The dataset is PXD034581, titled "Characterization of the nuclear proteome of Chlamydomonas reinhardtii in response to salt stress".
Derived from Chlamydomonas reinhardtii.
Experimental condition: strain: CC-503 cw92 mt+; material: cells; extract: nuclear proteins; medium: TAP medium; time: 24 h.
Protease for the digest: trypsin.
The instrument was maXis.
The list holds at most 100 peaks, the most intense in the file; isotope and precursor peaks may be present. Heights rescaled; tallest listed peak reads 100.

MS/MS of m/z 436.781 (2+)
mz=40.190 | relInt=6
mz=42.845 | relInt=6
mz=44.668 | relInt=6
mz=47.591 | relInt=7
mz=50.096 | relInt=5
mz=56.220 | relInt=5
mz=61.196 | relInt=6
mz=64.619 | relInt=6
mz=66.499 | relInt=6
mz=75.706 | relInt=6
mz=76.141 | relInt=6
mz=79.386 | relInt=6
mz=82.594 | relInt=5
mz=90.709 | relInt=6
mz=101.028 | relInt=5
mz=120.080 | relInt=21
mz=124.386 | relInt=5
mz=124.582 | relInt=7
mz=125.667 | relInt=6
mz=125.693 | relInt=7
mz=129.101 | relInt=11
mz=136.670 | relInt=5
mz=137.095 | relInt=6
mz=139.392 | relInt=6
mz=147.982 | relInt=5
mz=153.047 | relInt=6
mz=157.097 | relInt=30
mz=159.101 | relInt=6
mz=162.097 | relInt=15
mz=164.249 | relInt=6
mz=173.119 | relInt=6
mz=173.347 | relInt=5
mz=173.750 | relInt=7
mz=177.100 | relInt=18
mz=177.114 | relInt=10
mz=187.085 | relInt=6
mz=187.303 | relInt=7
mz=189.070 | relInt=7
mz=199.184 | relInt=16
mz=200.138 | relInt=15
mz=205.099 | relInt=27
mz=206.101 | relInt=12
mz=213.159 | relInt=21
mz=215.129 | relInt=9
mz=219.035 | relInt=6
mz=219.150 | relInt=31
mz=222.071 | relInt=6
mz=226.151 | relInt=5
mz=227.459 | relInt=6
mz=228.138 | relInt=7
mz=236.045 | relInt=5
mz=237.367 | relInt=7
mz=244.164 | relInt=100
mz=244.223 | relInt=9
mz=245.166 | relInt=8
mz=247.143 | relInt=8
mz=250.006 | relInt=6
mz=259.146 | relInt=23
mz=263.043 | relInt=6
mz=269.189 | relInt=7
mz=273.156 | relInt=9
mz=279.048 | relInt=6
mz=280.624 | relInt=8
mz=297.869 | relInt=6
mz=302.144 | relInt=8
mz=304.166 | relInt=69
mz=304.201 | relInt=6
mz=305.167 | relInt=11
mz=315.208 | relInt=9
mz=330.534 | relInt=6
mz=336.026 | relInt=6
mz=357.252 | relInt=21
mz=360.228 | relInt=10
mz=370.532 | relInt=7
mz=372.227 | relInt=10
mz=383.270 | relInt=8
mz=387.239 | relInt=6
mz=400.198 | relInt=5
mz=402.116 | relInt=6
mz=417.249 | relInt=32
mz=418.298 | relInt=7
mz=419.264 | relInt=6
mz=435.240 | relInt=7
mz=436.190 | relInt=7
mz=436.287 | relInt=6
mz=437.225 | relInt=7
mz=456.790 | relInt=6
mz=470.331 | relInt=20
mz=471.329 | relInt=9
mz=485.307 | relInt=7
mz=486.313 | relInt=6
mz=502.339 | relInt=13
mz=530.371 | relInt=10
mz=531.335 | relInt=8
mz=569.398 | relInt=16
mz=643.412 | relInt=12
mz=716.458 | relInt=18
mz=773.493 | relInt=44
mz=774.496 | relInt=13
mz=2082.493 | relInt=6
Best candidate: VGFVLLPK
Confidence in the match: high
Calculated monoisotopic mass: 871.5531 Da | Organism: Chlamydomonas reinhardtii | Neutral mass: 871.547 Da | Order taken from the database: P7-K8
Fragment matches: immonium F 120.080 | a2 129.101 | b2 157.097 | y2 244.164 | y2 iso1 245.166 | b3 304.166 | b3 iso1 305.167 | y3 357.252 | int FVL 360.228 | int GFVL 417.249 | y4 470.331 | y5 569.398 | y6 716.458 | y7 773.493 | y7 iso1 774.496